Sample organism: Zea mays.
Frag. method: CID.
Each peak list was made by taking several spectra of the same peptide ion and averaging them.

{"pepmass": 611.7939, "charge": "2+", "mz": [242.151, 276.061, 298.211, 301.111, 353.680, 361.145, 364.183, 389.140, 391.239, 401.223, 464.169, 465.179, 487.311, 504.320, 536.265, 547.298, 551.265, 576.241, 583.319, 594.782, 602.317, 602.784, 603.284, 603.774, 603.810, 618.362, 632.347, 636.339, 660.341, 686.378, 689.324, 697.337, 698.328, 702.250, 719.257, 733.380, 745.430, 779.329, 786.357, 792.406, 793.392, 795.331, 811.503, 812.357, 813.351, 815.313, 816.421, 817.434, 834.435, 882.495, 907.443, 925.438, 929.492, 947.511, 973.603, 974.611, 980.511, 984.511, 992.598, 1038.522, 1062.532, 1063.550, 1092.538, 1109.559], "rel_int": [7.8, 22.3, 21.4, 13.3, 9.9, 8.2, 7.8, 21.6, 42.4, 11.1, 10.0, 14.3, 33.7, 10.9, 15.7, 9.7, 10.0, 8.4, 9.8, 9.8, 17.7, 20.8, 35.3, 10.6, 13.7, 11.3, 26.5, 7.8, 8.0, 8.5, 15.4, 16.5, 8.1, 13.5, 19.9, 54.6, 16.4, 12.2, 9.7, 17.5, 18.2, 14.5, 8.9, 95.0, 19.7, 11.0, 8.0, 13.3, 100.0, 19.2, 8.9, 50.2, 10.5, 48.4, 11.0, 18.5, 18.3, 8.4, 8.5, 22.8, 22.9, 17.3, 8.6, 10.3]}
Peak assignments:
y(3)	391.239
y(4)	504.320
y(5)	618.362
y(6)	733.380
y(7)	834.435
y(8)	947.511
y(9)	1062.532
b(2)	276.061
b(3)	389.140
b(6)	719.257
y(7)-H2O	816.421
y(8)-H2O	929.492
b(6)-NH3	702.250
b(7)-NH3	815.313
a(3)	361.145
precursor-H2O++	602.784
precursor-NH3++	603.284
y(9) isotope	1063.550
Interpretation: C(+57.02)DLTDNLMLK, 99%
Mods: carbamidomethylation on C1 | Chemical formula: C50H87N13O18S2 | Theoretical neutral mass: 1221.5733 Da | Backbone bonds with an ion: 7 of 9